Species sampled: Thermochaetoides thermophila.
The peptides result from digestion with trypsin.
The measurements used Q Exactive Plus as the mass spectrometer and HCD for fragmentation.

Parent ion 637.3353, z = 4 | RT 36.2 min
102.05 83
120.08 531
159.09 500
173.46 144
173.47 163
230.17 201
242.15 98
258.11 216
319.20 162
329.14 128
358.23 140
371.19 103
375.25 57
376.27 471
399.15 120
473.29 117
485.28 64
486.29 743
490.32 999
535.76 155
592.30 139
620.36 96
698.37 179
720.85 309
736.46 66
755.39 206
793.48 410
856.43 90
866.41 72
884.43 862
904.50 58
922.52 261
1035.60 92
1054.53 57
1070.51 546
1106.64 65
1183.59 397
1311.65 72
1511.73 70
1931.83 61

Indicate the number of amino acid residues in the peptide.
It contains 18 residues.

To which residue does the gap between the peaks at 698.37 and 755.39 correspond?
They sit 57.02 apart, and that matches glycine (G) (residue mass 57.02).

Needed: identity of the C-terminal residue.
Residue: lysine (K).

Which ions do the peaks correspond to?
102.05  Imm-E
120.08  Imm-F
159.09  Imm-W
230.17  whole tag
242.15  internal-LQ
258.11  internal-QE
319.20  y3 2+
329.14  internal-QEA
358.23  b1
371.19  internal-LQE
376.27  y1
399.15  internal-PN[Deamidated]GE
473.29  y2-NH3
486.29  b2
490.32  y2
620.36  y3-NH3
698.37  b4
736.46  y4
755.39  b5
793.48  y5
856.43  a6
866.41  b6-H2O
884.43  b6
904.50  y6-H2O
922.52  y6
1035.60  y7
1070.51  b7
1106.64  y8
1183.59  b8
1311.65  b9
1511.73  b11

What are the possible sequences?
[TMT6plex]-QQPN[Deamidated]GEWLQEAIEGVFNK[TMT6plex]
Estimated confidence: firm, 98%

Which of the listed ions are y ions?
y1, y2, y3, y4, y5, y6, y7 and y8.

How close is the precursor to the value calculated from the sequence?
Taking 637.3377 as the calculated m/z, the error equals -3.8 ppm.